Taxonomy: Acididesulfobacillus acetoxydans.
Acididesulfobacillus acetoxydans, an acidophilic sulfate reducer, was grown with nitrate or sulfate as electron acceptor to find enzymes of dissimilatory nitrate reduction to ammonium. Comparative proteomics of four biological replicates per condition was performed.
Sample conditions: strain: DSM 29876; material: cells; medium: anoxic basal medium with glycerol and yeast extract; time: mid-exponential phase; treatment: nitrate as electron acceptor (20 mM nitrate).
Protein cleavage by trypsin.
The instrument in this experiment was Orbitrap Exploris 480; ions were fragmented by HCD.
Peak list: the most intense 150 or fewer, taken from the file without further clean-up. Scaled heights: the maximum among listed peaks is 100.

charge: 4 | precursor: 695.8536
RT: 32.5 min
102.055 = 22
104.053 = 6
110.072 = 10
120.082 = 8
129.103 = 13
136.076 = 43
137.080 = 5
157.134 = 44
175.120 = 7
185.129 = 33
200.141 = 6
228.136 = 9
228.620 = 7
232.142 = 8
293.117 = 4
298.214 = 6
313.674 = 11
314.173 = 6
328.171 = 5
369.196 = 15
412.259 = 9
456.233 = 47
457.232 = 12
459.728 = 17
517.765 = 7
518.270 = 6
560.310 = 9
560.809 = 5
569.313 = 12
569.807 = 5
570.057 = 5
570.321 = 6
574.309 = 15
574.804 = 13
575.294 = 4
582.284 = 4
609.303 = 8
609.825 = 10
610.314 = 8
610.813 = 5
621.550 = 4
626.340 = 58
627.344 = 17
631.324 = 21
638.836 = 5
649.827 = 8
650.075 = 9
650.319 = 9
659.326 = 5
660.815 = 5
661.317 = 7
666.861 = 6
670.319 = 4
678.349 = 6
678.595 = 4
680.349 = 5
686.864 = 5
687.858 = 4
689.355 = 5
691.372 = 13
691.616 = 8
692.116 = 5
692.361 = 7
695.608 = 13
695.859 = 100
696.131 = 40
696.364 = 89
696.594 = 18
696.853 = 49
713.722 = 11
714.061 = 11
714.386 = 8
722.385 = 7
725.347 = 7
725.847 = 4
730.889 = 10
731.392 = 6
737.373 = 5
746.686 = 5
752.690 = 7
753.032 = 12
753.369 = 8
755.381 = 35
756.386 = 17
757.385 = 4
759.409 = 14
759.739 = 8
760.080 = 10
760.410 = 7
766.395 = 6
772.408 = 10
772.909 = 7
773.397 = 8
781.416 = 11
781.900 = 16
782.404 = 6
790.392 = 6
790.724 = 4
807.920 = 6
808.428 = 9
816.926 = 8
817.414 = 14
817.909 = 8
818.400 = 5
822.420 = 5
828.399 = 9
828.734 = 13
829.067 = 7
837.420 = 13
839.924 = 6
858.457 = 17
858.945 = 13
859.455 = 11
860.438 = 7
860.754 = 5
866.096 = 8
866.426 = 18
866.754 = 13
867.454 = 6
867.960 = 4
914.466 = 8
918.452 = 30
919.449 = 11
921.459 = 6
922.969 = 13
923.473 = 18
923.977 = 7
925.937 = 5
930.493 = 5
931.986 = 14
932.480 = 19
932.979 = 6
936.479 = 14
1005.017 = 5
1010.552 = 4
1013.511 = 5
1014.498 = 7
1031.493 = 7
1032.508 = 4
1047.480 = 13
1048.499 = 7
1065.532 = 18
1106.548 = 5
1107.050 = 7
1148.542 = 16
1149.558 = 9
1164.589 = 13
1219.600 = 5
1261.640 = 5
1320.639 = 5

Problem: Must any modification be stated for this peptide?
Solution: No, there is none to report.

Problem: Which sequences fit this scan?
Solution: ALLNLGHSFGHALETATEYEGISHGR (very high, 99%)

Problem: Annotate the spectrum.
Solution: 175.12 = y1 | 232.14 = y2 | 369.20 = y3 | 456.23 = y4 | 228.62 = y4++ | 569.31 = y5 | 626.34 = y6 | 313.67 = y6++ | 755.38 = y7 | 918.45 = y8 | 459.73 = y8++ | 1047.48 = y9 | 1148.54 = y10 | 1320.64 = y12 | 660.82 = y12++ | 725.35 = y13++ | 1031.49 = y19++ | 752.69 = y21+++ | 790.39 = y22+++ | 828.40 = y23+++ | 621.55 = y23++++ | 866.10 = y24+++ | 649.83 = y24++++ | 185.13 = b2 | 298.21 = b3 | 412.26 = b4 | 1010.55 = b10 | 574.31 = b11++ | 609.83 = b12++ | 730.89 = b14++ | 781.42 = b15++ | 816.93 = b16++ | 867.45 = b17++ | 931.99 = b18++ | 1013.51 = b19++ | 1106.55 = b21++ | 737.37 = y7-H2O | 722.39 = b14-NH3++ | 772.41 = b15-H2O++ | 807.92 = b16-H2O++ | 808.43 = b16-NH3++ | 858.46 = b17-H2O++ | 858.95 = b17-NH3++ | 922.97 = b18-H2O++ | 923.47 = b18-NH3++ | 157.13 = a2 | 200.14 = int LN-CO | 228.14 = int LN | 293.12 = int EY | 314.17 = int ALE | 102.06 = E immonium | 110.07 = H immonium | 120.08 = F immonium | 136.08 = Y immonium | 137.08 = Y immonium M+1 | 570.32 = y5 M+1 | 627.34 = y6 M+1 | 650.08 = y24++++ M+1 | 661.32 = y12++ M+1 | 725.85 = y13++ M+1 | 731.39 = b14++ M+1 | 756.39 = y7 M+1 | 757.39 = y7 M+2 | 772.91 = b15-H2O++ M+1 | 790.72 = y22+++ M+1 | 828.73 = y23+++ M+1 | 829.07 = y23+++ M+2 | 866.43 = y24+++ M+1 | 866.75 = y24+++ M+2 | 867.96 = b17++ M+1 | 919.45 = y8 M+1 | 923.98 = b18-NH3++ M+1 | 932.48 = b18++ M+1 | 932.98 = b18++ M+2 | 1107.05 = b21++ M+1